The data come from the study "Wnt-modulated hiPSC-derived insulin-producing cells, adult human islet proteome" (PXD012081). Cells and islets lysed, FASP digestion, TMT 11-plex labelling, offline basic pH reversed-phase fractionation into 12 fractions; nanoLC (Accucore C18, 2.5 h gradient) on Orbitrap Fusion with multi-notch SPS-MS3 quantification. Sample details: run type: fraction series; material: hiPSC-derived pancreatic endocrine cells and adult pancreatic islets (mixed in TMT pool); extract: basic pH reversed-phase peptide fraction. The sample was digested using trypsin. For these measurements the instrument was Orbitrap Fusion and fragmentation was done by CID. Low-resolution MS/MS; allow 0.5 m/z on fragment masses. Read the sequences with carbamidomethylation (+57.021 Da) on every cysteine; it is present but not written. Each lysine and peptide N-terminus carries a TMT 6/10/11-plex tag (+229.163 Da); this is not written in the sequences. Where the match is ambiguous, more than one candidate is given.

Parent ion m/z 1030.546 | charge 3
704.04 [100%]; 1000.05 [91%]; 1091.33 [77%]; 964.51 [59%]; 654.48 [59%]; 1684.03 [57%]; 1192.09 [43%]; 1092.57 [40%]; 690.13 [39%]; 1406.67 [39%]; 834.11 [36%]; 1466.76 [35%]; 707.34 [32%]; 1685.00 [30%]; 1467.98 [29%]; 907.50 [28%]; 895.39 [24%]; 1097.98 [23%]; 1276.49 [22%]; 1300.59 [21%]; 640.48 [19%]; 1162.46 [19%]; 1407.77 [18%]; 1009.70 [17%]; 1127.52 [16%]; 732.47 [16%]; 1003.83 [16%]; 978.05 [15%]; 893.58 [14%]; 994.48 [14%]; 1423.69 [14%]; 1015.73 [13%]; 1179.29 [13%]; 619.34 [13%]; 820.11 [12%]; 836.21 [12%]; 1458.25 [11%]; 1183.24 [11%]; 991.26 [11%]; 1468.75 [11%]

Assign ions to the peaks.
619.34 y_3, 654.48 b_7++, 704.04 b_8++, 707.34 b_4, 732.47 y_4, 834.11 b_10++, 836.21 b_5, 895.39 y_5, 907.50 b_11++, 964.51 b_12++, 991.26 b_13-H2O++ or b_13-NH3++, 994.48 y_6, 1000.05 b_13++, 1091.33 y_7, 1097.98 b_15++, 1127.52 y_15++, 1162.46 y_8, 1179.29 b_16++, 1183.24 y_16-H2O++, 1192.09 y_16++, 1276.49 y_9, 1300.59 b_18++ or y_18++, 1406.67 b_8, 1407.77 b_8 isotope, 1423.69 y_10, 1684.03 y_12, 1685.00 y_12 isotope

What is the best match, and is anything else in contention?
CTTDENKVPYFNAPVYLENK
P(correct): 99%
Not ruled out: none

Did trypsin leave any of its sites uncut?
1, on the C-terminal side of K7.